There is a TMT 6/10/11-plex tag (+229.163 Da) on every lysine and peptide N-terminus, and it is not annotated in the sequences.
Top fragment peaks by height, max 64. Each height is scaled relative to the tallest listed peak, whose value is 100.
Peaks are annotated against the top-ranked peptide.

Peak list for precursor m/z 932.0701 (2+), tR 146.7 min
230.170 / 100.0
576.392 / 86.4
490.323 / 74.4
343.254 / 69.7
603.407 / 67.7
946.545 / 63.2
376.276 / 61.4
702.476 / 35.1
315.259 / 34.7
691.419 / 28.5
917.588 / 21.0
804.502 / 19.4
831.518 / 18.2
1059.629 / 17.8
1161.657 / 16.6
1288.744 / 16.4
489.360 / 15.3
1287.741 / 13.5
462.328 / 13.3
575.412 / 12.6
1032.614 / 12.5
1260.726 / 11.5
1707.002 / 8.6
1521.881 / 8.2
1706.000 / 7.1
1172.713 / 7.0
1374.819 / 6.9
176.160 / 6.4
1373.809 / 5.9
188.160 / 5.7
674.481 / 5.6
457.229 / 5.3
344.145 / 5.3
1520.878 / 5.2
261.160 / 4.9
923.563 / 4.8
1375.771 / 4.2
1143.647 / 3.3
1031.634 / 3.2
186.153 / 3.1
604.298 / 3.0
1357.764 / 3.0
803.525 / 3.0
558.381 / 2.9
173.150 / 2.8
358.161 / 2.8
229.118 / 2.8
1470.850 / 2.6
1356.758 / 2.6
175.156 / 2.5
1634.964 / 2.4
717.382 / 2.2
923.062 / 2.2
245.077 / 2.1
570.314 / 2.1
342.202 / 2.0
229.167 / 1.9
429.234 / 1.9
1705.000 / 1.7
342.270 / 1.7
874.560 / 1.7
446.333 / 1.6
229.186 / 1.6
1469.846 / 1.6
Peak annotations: {"376.276": "y1", "489.360": "y2", "576.392": "y3", "691.419": "y4", "804.502": "y5", "917.588": "y6", "1032.614": "y7", "1161.657": "y8", "1260.726": "y9", "1373.809": "y10", "1520.878": "y11", "343.254": "b1", "490.323": "b2", "603.407": "b3", "702.476": "b4", "831.518": "b5", "946.545": "b6", "1059.629": "b7", "1172.713": "b8", "1287.741": "b9", "558.381": "y3-H2O", "1143.647": "y8-H2O", "1356.758": "b10-H2O", "1469.846": "b11-H2O", "315.259": "a1", "462.328": "a2", "575.412": "a3", "674.481": "a4", "803.525": "a5", "1031.634": "a7", "923.062": "precursor-H2O^2+", "229.118": "int VE", "245.077": "int ED", "261.160": "int FL", "342.202": "int LVE", "344.145": "int VED", "358.161": "int EDI", "429.234": "int IIDS", "457.229": "int LVED", "230.170": "whole tag", "923.563": "precursor-H2O^2+ iso1", "1288.744": "b9 iso1", "1357.764": "b10-H2O iso1", "1374.819": "y10 iso1", "1470.850": "b11-H2O iso1", "1521.881": "y11 iso1"}
Potential peptides:
#1 LFLVEDIIDSIK: 99%
Calculated mass: 1862.1170 Da; Matched intensity: 94%; Bond coverage: 11 of 11; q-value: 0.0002; Order not shown by the fragments: none

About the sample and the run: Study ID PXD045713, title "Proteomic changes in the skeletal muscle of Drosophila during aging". In terms of species, the sample is from Drosophila melanogaster. Conditions of this sample: run type: fraction series; strain: w1118; material: thorax (skeletal muscle), male; mixed conditions: age 1 week and 8 weeks; fraction: 13. The digest was prepared with trypsin. Fragment spectra were generated by HCD and measured on Orbitrap Fusion.